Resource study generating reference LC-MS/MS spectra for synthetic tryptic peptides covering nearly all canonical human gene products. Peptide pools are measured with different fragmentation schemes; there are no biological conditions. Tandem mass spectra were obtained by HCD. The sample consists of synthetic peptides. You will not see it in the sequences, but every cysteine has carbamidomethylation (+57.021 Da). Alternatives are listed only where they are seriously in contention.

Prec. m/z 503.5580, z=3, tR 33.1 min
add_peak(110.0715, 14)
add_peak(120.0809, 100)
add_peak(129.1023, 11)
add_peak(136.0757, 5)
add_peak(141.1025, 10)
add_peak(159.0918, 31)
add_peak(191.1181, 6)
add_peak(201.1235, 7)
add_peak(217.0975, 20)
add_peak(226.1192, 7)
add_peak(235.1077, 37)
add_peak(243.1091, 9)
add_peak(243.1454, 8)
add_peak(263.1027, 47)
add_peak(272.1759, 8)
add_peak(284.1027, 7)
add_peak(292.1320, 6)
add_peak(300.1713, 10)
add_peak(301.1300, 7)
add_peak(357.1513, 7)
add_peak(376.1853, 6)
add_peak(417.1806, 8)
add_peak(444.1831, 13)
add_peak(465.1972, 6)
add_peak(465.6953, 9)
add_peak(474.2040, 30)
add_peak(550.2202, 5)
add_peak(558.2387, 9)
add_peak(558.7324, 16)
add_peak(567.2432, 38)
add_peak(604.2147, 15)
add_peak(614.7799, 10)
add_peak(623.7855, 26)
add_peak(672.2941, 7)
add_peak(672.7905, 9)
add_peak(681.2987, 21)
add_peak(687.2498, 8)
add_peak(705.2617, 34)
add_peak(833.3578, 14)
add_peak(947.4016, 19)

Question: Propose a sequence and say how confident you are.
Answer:
1) FDLWNKTCSGGHS (prob. 99%)

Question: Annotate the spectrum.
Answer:
- 120.0809: immonium F
- 263.1027: b2
- 567.2432: y10(2+)
- 235.1077: a2
- 705.2617: y7
- 159.0918: immonium W
- 474.2040: y9(2+)
- 623.7855: y11(2+)
- 681.2987: y12(2+)
- 947.4016: y9
- 558.7324: y10-NH3(2+)
- 604.2147: y6
- 110.0715: immonium H
- 833.3578: y8
- 444.1831: y5
- 300.1713: internal LW
- 614.7799: y11-H2O(2+)
- 243.1091: y2
- 672.7905: y12-NH3(2+)
- 558.2387: y10-H2O(2+)
- 465.6953: y9-NH3(2+)
- 243.1454: internal NK
- 272.1759: internal LW-CO
- 417.1806: y8(2+)
- 687.2498: y7-H2O
- 357.1513: y4
- 672.2941: y12-H2O(2+)
- 301.1300: internal WN
- 465.1972: y9-H2O(2+)
- 376.1853: b3